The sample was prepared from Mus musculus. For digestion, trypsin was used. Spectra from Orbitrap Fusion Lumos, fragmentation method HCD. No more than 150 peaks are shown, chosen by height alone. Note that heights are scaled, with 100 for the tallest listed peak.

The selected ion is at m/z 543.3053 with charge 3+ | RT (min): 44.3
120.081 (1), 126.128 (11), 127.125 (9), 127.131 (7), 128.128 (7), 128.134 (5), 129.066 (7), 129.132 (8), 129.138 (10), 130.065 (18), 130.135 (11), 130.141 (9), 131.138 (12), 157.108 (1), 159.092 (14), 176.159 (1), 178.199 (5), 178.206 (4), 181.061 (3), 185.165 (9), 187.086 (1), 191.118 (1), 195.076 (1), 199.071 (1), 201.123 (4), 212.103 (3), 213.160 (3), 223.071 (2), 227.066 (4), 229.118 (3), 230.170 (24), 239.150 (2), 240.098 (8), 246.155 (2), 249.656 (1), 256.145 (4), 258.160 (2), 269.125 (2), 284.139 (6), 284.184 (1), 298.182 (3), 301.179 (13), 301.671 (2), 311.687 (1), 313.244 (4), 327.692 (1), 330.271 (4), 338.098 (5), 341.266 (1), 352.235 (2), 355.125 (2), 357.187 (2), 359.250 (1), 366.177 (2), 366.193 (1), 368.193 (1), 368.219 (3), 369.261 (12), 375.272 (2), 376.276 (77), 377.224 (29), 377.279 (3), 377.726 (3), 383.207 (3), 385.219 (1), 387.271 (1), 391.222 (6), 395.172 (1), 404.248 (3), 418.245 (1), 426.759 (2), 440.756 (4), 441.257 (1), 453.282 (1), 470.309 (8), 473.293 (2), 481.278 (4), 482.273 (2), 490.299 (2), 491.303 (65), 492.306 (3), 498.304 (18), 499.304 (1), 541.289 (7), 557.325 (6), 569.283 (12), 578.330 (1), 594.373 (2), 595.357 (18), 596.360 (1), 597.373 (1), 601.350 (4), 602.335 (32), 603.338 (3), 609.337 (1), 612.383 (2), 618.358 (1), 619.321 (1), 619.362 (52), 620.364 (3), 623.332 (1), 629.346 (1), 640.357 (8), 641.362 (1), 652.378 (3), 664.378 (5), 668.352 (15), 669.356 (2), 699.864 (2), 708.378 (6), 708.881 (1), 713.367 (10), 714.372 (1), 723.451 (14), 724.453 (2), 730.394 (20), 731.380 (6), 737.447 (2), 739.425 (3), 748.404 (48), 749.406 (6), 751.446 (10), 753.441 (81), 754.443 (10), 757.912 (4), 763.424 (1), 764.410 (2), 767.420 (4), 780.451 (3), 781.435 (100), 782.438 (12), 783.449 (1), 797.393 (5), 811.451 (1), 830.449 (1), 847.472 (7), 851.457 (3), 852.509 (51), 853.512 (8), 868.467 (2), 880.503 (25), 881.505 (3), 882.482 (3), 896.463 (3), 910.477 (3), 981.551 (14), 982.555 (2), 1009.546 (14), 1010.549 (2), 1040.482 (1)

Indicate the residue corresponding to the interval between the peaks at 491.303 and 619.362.
Between the peaks lies a gap of 128.059, matching glutamine (Q), for which the residue mass is 128.059.

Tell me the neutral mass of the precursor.
Computed: 1626.894 Da. Method: (m/z − 1.00728) × 3.

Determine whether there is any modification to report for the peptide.
Yes: a TMT 6/10/11-plex tag on K11.

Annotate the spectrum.
y1 at 376.28; y2 at 491.30; y2 2+ at 246.16; y3 at 619.36; y4 at 748.40; y5 at 847.47; y9 2+ at 708.38; y10 2+ at 757.91; b2 at 213.16; b3 at 369.26; b4 at 498.30; b4 2+ at 249.66; b5 at 595.36; b5 2+ at 298.18; b6 at 781.44; b6 2+ at 391.22; b7 at 880.50; b7 2+ at 440.76; b8 at 1009.55; y1-NH3 at 359.25; y2-H2O at 473.29; y3-H2O at 601.35; y3-NH3 at 602.34; y3-H2O 2+ at 301.18; y3-NH3 2+ at 301.67; y4-H2O at 730.39; y4-NH3 at 731.38; y4-NH3 2+ at 366.19; y5-NH3 at 830.45; y9-NH3 2+ at 699.86; b3-NH3 at 352.24; b4-NH3 at 481.28; b5-NH3 at 578.33; b6-H2O at 763.42; b6-NH3 at 764.41; a2 at 185.17; a3 at 341.27; a4 at 470.31; a6 at 753.44; a7 at 852.51; a8 at 981.55; internal VE-CO at 201.12; internal VE at 229.12; internal PW-CO at 256.15; internal PW at 284.14; internal REP at 383.21; internal VRE at 385.22; internal VREP at 482.27; internal REPW at 569.28; W immonium at 159.09; whole tag at 230.17; tag reporter at 126.13; tag reporter at 127.13; tag reporter at 127.13; tag reporter at 128.13; tag reporter at 128.13; tag reporter at 129.13; tag reporter at 129.14; tag reporter at 130.14; tag reporter at 130.14; tag reporter at 131.14; y1 M+1 at 377.28; b7 2+ M+1 at 441.26; y2 M+1 at 492.31; b4 M+1 at 499.30; b5 M+1 at 596.36; y3-NH3 M+1 at 603.34; y3 M+1 at 620.36; y9 2+ M+1 at 708.88; y4 M+1 at 749.41; a6 M+1 at 754.44; b6 M+1 at 782.44; a7 M+1 at 853.51; b7 M+1 at 881.51; a8 M+1 at 982.56; b8 M+1 at 1010.55

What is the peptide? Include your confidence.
{"IVREPWVEQDK[TMT6plex]": 0.99}

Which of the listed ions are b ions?
b2, b3, b4, b5, b6, b7 and b8.